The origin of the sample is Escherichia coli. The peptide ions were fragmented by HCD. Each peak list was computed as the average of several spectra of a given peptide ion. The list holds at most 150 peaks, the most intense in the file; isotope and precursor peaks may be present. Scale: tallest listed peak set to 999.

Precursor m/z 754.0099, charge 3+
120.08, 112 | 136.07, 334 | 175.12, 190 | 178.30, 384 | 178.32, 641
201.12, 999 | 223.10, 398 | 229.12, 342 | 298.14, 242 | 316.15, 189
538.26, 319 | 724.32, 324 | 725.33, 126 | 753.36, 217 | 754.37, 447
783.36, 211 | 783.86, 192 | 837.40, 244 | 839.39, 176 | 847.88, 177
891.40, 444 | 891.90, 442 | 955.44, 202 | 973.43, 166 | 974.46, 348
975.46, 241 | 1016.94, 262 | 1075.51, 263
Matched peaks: 175.12 -> y1; 538.26 -> y4; 724.32 -> y6; 837.40 -> y7; 974.46 -> y8; 1075.51 -> y9; 783.36 -> y13^2; 847.88 -> y14^2; 891.40 -> y15^2; 229.12 -> b2; 316.15 -> b3; 298.14 -> b3-H2O; 201.12 -> a2; 120.08 -> imm. F; 136.07 -> imm. Y; 725.33 -> y6 iso1; 783.86 -> y13^2 iso1; 891.90 -> y15^2 iso1; 975.46 -> y8 iso1
Candidates:
1. DLSYSETFNQTHLADAYER, probability 99%
Bond coverage: 11 of 18; Taxon: Escherichia coli